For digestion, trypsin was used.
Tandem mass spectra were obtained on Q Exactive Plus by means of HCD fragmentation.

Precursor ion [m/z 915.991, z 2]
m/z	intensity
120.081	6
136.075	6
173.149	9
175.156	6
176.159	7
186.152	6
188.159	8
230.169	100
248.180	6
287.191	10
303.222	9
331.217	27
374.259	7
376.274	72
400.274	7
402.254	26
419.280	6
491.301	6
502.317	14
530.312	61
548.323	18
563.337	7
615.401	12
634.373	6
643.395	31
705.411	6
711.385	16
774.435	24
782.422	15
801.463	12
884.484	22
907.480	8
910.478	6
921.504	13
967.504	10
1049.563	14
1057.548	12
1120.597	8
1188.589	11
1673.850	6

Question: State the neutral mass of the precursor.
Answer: First m/z − 1.00728, then × 2: 1829.967 Da.

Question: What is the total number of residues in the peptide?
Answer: It has 12 residues.

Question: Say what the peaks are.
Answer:
376.27 y1 +K[TMT6plex]
491.30 y2 +D
548.32 y3 +G
711.39 y4 +Y
782.42 y5 +A
910.48 y6 +Q
1057.55 y7 +F
1188.59 y8 +M
331.22 b1 +[TMT6plex]-T
402.25 b2 +A
530.31 b3 +Q
643.40 b4 +I
774.44 b5 +M
921.50 b6 +F
1049.56 b7 +Q
1120.60 b8 +A
303.22 a1
374.26 a2
502.32 a3
615.40 a4
907.48 precursor-NH3^2
120.08 immonium F
136.08 immonium Y
230.17 tag ion

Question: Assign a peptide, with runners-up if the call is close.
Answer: [TMT6plex]-TAQIMFQAYGDK[TMT6plex] (near certain, 99%)

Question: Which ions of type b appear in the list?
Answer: b1, b2, b3, b4, b5, b6, b7 and b8.

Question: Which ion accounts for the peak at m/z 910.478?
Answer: m/z 910.478 is due to y6, that is, the last 6 residues (QAYGDK), charge 1+.

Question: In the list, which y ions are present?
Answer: y1, y2, y3, y4, y5, y6, y7 and y8.